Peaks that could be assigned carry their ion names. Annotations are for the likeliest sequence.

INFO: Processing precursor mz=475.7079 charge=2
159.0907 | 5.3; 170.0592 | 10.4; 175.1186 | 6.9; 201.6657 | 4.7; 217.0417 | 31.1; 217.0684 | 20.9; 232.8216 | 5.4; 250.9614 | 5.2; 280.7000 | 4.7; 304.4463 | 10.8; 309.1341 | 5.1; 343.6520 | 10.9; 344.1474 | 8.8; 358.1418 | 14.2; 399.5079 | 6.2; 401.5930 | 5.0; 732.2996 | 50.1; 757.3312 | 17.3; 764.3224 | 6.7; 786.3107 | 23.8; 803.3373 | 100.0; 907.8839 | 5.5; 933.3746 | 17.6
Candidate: unidentified

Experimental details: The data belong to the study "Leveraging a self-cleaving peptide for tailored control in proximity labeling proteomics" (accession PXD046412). The specimen is from Homo sapiens. The protease used was trypsin. Instrument used: Q Exactive HF. Fragment peaks have been charge-reduced to 1+ wherever their charge could be determined.